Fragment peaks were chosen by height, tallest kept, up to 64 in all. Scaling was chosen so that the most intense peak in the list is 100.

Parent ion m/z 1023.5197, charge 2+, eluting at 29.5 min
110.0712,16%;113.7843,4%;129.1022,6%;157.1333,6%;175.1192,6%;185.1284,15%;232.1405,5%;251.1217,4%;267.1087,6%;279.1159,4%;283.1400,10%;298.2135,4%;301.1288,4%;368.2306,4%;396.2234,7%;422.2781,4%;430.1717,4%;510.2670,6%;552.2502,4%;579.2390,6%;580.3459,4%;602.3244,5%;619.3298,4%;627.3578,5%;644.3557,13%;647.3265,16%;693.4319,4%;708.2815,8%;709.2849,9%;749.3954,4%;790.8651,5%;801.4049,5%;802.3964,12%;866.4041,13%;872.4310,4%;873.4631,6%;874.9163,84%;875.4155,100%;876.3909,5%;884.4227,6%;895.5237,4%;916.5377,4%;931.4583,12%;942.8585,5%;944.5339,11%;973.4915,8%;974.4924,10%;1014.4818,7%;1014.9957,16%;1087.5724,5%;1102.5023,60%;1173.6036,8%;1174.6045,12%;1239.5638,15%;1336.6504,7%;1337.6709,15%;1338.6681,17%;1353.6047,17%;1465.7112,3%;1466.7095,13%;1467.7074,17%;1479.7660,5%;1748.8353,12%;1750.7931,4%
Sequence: ALIPANINHPECEPMAIGR
Certainty: secure, 99%
Modified residues: none
Chemical formula: C88H144N26O26S2
Error: +3.0 ppm
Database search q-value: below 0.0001
Protein match: Phosphomethylpyrimidine synthase (thiC, B2UN46)
Protein positions: 216-234
Precursor neutral mass: 2045.025 Da
Ion assignments: y(1) = 175.1192, y(2) = 232.1405, y(6) = 644.3557, y(10) = 1102.5023, y(11) = 1239.5638, y(12) = 1353.6047, y(14)++ = 790.8651, y(16) = 1748.8353, y(16)++ = 874.9163, y(17)++ = 931.4583, b(2) = 185.1284, b(3) = 298.2135, b(6) = 580.3459, b(7) = 693.4319, b(9) = 944.5339, y(16)-NH3++ = 866.4041, a(2) = 157.1333, a(9) = 916.5377, parent-NH3++ = 1014.9957, PAN internal = 283.1400, IPAN internal = 396.2234, PANIN internal = 510.2670, PANINH internal = 647.3265, H immonium = 110.0712, y(16)++ isotope = 875.4155

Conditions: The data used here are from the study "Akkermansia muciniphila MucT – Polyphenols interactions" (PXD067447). The sample material stems from Akkermansia muciniphila ATCC BAA-835. Recorded for this sample: strain: MucT (ATCC BAA-835); material: cells; medium: basal medium; treatment: vehicle control; time: 21 h. Peptides were generated by digestion with trypsin. The spectra come from Orbitrap Exploris 480, and fragmentation was by HCD.